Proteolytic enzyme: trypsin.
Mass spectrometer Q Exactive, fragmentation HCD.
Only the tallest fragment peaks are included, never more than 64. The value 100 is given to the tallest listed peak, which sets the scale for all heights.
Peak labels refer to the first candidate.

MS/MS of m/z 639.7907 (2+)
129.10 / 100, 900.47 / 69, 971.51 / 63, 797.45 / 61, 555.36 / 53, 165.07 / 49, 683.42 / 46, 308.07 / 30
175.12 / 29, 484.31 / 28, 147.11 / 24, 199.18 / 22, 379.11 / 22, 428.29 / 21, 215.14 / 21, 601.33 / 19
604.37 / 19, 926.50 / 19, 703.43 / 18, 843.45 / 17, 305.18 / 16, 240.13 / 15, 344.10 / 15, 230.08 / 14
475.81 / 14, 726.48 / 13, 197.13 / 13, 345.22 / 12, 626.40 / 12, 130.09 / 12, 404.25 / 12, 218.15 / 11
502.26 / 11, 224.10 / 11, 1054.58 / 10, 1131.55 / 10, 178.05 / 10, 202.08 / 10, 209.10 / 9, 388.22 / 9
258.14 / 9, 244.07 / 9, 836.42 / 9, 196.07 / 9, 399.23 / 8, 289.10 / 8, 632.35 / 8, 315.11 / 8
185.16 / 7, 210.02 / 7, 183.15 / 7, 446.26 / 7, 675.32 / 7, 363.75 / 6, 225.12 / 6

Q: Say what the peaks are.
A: 900.47 y9, 971.51 y10, 555.36 y5, 683.42 y7, 308.07 b2, 175.12 y1, 379.11 b3, 843.45 y8, 345.22 y3, 626.40 y6, 244.07 b2-CH4SO, 289.10 C(+57.02)AG internal, 315.11 b3-CH4SO

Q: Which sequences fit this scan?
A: M(+15.99)C(+57.02)AGC(+57.02)GAPIAVR (prob. 0.99)

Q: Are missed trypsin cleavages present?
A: No missed cleavages.

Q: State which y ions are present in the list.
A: y1, y3, y5, y6, y7, y8, y9 and y10.

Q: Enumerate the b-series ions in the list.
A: b2 and b3.